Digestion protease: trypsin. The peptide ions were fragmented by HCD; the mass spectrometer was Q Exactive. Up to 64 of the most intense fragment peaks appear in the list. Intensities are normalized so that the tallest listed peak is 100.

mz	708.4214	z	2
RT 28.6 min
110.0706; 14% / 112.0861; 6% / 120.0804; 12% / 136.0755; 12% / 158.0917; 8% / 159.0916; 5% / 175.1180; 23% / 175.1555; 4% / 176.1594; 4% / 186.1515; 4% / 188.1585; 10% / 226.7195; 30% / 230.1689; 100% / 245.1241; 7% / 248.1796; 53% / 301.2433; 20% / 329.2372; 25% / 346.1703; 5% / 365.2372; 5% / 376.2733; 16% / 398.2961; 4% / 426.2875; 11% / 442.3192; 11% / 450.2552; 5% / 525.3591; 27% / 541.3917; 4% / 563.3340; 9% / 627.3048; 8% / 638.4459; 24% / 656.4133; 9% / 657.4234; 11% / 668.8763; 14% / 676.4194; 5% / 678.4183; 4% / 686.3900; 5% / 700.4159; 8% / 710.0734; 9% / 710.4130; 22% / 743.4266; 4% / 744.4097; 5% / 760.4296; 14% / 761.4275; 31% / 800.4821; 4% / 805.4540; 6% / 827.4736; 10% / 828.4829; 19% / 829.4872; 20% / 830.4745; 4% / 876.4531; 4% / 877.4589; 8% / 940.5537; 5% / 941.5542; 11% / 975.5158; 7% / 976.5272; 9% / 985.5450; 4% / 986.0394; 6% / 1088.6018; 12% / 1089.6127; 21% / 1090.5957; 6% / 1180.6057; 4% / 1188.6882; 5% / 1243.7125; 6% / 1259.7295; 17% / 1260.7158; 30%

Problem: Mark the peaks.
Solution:
  112.0861 imm(R-NH3)
  158.0917 y1-NH3
  175.1180 y1
  230.1689 tag ion
  245.1241 y2-NH3
  301.2433 a1
  329.2372 b1
  346.1703 y3-NH3
  442.3192 b2
  541.3917 b3
  656.4133 b4
  686.3900 y6-NH3
  760.4296 y7
  827.4736 b6
  940.5537 b7

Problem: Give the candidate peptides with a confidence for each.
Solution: (+229.16)-VLVDGNLITSR
How sure: 0.99

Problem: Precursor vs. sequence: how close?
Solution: The m/z calculates to 708.4246, so the error is -4.5 ppm.

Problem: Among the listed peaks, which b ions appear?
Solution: b1, b2, b3, b4, b6 and b7.

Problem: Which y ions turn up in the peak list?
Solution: y1 and y7.

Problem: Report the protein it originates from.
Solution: Protein DJ-1 homolog B (DJ1B, Q9MAH3), residues 397 to 407; it is shared, with other genes numbering 5.